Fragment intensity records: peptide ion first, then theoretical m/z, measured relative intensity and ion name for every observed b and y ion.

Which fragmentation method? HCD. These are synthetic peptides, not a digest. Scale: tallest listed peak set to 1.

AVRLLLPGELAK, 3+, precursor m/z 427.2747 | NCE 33
147.113 = 0.09 <y1+>, 164.111 = 0.01 <b3++>, 171.113 = 0.01 <b2+>, 218.150 = 0.09 <y2+>, 220.653 = 0.02 <b4++>
277.195 = 0.03 <b5++>, 307.679 = 0.41 <y6++>, 327.214 = 0.17 <b3+>, 331.234 = 0.10 <y3+>, 440.298 = 0.23 <b4+>
460.277 = 0.04 <y4+>, 517.298 = 0.30 <y5+>, 553.382 = 1.00 <b5+>, 614.351 = 0.74 <y6+>, 666.466 = 0.29 <b6+>
727.435 = 0.02 <y7+>

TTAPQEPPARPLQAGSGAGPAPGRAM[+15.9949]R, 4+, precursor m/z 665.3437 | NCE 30
203.103 = 0.05 <b2+>, 274.140 = 0.01 <b3+>, 371.193 = 0.01 <b4+>, 436.232 = 0.01 <y8++>, 464.743 = 0.01 <y9++>
499.251 = 0.01 <b5+>, 500.261 = 0.01 <y10++>, 528.772 = 0.01 <y11++>, 572.288 = 0.01 <y12++>, 589.313 = 0.01 <y18+++>
600.799 = 0.02 <y13++>, 612.992 = 0.01 <y19+++>, 628.294 = 0.03 <b6+>, 636.317 = 0.02 <y14++>, 645.343 = 0.06 <y20+++>
677.694 = 1.00 <y21+++>, 720.708 = 0.24 <y22+++>, 758.399 = 0.02 <b15++>, 763.394 = 0.12 <y23+++>, 774.404 = 0.15 <y7+>
795.745 = 0.45 <y24+++>, 805.415 = 0.02 <y17++>, 819.424 = 0.11 <y25+++>, 853.107 = 0.01 <y26+++>, 1016.037 = 0.01 <y21++>

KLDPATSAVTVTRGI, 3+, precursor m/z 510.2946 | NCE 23
132.102 = 0.02 <y1+>, 189.123 = 0.03 <y2+>, 242.186 = 0.01 <b2+>, 263.155 = 0.01 <b5++>, 273.174 = 0.05 <y5++>
313.679 = 0.02 <b6++>, 323.698 = 0.23 <y6++>, 345.224 = 0.07 <y3+>, 357.213 = 0.04 <b3+>, 373.232 = 0.12 <y7++>
392.714 = 0.15 <b8++>, 408.751 = 0.01 <y8++>, 442.248 = 0.14 <b9++>, 446.272 = 0.56 <y4+>, 452.267 = 0.01 <y9++>
454.266 = 0.01 <b4+>, 492.772 = 0.24 <b10++>, 502.790 = 0.01 <y10++>, 525.303 = 0.04 <b5+>, 542.306 = 0.01 <b11++>
545.341 = 0.49 <y5+>, 586.835 = 0.01 <y12++>, 592.830 = 0.02 <b12++>, 626.351 = 0.25 <b6+>, 646.388 = 1.00 <y6+>
670.880 = 0.06 <b13++>, 699.391 = 0.03 <b14++>, 713.383 = 0.10 <b7+>, 745.457 = 0.18 <y7+>, 784.420 = 0.51 <b8+>
816.494 = 0.02 <y8+>, 883.488 = 0.18 <b9+>, 903.526 = 0.01 <y9+>, 984.536 = 0.04 <b10+>

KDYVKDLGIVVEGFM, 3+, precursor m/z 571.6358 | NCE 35
150.058 = 1.00 <y1+>, 204.100 = 0.01 <b3++>, 244.129 = 0.06 <b2+>, 297.127 = 0.12 <y2+>, 354.148 = 0.01 <y3+>
375.195 = 0.01 <b6++>, 407.193 = 0.03 <b3+>, 431.737 = 0.01 <b7++>, 460.248 = 0.01 <b8++>, 483.191 = 0.01 <y4+>
506.261 = 0.08 <b4+>, 516.790 = 0.06 <b9++>, 566.324 = 0.14 <b10++>, 582.259 = 0.01 <y5+>, 615.858 = 0.05 <b11++>
634.356 = 0.02 <b5+>, 653.857 = 0.01 <y12++>, 680.380 = 0.02 <b12++>, 708.890 = 0.05 <b13++>, 749.383 = 0.01 <b6+>
862.467 = 0.01 <b7+>, 919.488 = 0.02 <b8+>, 1032.572 = 0.04 <b9+>, 1131.641 = 0.03 <b10+>

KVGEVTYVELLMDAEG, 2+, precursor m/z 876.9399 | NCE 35
205.082 = 0.20 <y2+>, 228.171 = 0.04 <b2+>, 276.119 = 0.16 <y3+>, 285.192 = 0.02 <b3+>, 391.146 = 0.04 <y4+>
414.235 = 0.14 <b4+>, 438.745 = 0.11 <b8++>, 503.266 = 0.35 <b9++>, 513.303 = 0.27 <b5+>, 522.186 = 0.09 <y5+>
559.808 = 0.35 <b10++>, 614.351 = 0.15 <b6+>, 616.350 = 0.13 <b11++>, 635.271 = 0.02 <y6+>, 777.414 = 0.35 <b7+>
876.483 = 0.66 <b8+>, 1005.525 = 0.97 <b9+>, 1118.609 = 1.00 <b10+>, 1231.693 = 0.41 <b11+>, 1362.734 = 0.06 <b12+>
1477.761 = 0.04 <b13+>

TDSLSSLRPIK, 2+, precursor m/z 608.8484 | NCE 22
147.113 = 0.12 <y1+>, 217.082 = 0.14 <b2+>, 304.114 = 0.17 <b3+>, 357.250 = 0.15 <y3+>, 400.753 = 0.01 <y7++>
417.198 = 0.05 <b4+>, 457.295 = 0.05 <y8++>, 479.254 = 0.01 <b9++>, 500.811 = 1.00 <y9++>, 504.230 = 0.05 <b5+>
513.351 = 0.09 <y4+>, 535.796 = 0.03 <b10++>, 558.325 = 0.09 <y10++>, 626.435 = 0.10 <y5+>, 713.467 = 0.19 <y6+>
800.499 = 0.44 <y7+>, 860.447 = 0.14 <b8+>, 913.583 = 0.08 <y8+>, 1000.615 = 0.13 <y9+>, 1070.584 = 0.13 <b10+>

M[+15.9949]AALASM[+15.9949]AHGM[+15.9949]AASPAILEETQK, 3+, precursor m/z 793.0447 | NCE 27
147.113 = 0.06 <y1+>, 219.080 = 1.00 <b2+>, 275.171 = 0.04 <y2+>, 290.117 = 0.79 <b3+>, 376.219 = 0.10 <y3+>
403.201 = 0.18 <b4+>, 458.704 = 0.07 <b9++>, 474.238 = 0.07 <b5+>, 505.262 = 0.08 <y4+>, 514.785 = 0.14 <y9++>
558.301 = 0.02 <y10++>, 560.733 = 0.02 <b11++>, 596.251 = 0.03 <b12++>, 631.770 = 0.03 <b13++>, 634.304 = 0.12 <y5+>
731.366 = 0.03 <y14++>, 747.388 = 0.15 <y6+>, 799.896 = 0.05 <y15++>, 835.414 = 0.03 <y16++>, 860.472 = 0.06 <y7+>
931.509 = 0.03 <y8+>, 952.448 = 0.16 <y18++>, 973.423 = 0.04 <b10+>, 987.967 = 0.22 <y19++>, 1028.562 = 0.23 <y9+>
1044.509 = 0.24 <y20++>, 1080.027 = 0.13 <y21++>, 1115.594 = 0.12 <y10+>, 1186.631 = 0.02 <y11+>, 1257.668 = 0.02 <y12+>
1461.725 = 0.04 <y14+>

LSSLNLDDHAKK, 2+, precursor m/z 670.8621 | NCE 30
147.113 = 0.82 <y1+>, 201.123 = 0.48 <b2+>, 275.208 = 0.18 <y2+>, 288.155 = 0.17 <b3+>, 346.245 = 0.11 <y3+>
470.746 = 0.33 <y8++>, 483.304 = 0.30 <y4+>, 527.288 = 0.15 <y9++>, 570.804 = 0.73 <y10++>, 598.331 = 0.43 <y5+>
614.320 = 0.84 <y11++>, 713.358 = 0.47 <y6+>, 826.442 = 0.46 <y7+>, 940.485 = 1.00 <y8+>, 1053.569 = 0.18 <y9+>
1066.516 = 0.17 <b10+>, 1140.601 = 0.50 <y10+>

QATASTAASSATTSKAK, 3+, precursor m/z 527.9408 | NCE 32
147.113 = 0.37 <y1+>, 200.103 = 0.21 <b2+>, 353.708 = 0.14 <y7++>, 397.224 = 0.15 <y8++>, 440.740 = 0.24 <y9++>
476.259 = 0.23 <y10++>, 511.777 = 0.37 <y11++>, 534.325 = 0.25 <y5+>, 562.301 = 0.40 <y12++>, 605.817 = 1.00 <y13++>
631.305 = 0.22 <b7+>, 635.372 = 0.67 <y6+>, 641.336 = 0.40 <y14++>, 691.860 = 0.37 <y15++>, 706.409 = 0.29 <y7+>
793.441 = 0.48 <y8+>, 880.473 = 0.43 <y9+>, 951.511 = 0.26 <y10+>, 1022.548 = 0.14 <y11+>

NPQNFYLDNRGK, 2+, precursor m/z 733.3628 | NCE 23
340.162 = 0.23 <b3+>, 454.204 = 0.08 <b4+>, 474.278 = 0.37 <y4+>, 589.305 = 0.08 <y5+>, 627.815 = 0.41 <y10++>
676.341 = 1.00 <y11++>, 702.389 = 0.18 <y6+>, 865.453 = 0.23 <y7+>, 992.447 = 0.19 <b8+>, 1012.521 = 0.23 <y8+>
1126.564 = 0.41 <y9+>, 1254.623 = 0.05 <y10+>

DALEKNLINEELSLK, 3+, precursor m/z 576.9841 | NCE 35
147.113 = 0.25 <y1+>, 187.071 = 0.37 <b2+>, 260.197 = 0.18 <y2+>, 300.155 = 0.16 <b3+>, 336.172 = 0.03 <b6++>
347.229 = 0.41 <y3+>, 392.714 = 0.02 <b7++>, 416.724 = 0.01 <y7++>, 429.198 = 0.17 <b4+>, 449.256 = 0.01 <b8++>
460.313 = 0.28 <y4+>, 557.293 = 0.13 <b5+>, 570.798 = 0.01 <b10++>, 589.356 = 0.25 <y5+>, 635.320 = 0.01 <b11++>
650.877 = 0.13 <y11++>, 671.336 = 0.48 <b6+>, 715.398 = 0.06 <y12++>, 718.398 = 0.23 <y6+>, 771.940 = 0.06 <y13++>
784.420 = 0.57 <b7+>, 832.441 = 1.00 <y7+>, 897.504 = 0.03 <b8+>, 945.525 = 0.13 <y8+>, 1058.609 = 0.05 <y9+>
1172.652 = 0.07 <y10+>

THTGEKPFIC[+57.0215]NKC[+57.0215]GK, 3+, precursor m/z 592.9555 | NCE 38
147.113 = 0.09 <y1+>, 204.134 = 0.15 <y2+>, 239.114 = 1.00 <b2+>, 340.162 = 0.11 <b3+>, 364.165 = 0.27 <y3+>
376.190 = 0.04 <b7++>, 440.212 = 0.03 <y7++>, 492.260 = 0.08 <y4+>, 526.226 = 0.05 <b5+>, 562.273 = 0.11 <y9++>
606.303 = 0.12 <y5+>, 626.320 = 0.06 <y10++>, 654.321 = 0.03 <b6+>, 719.352 = 0.05 <y12++>, 766.333 = 0.28 <y6+>
769.876 = 0.06 <y13++>, 879.418 = 0.14 <y7+>, 898.442 = 0.02 <b8+>, 1026.486 = 0.09 <y8+>, 1123.539 = 0.35 <y9+>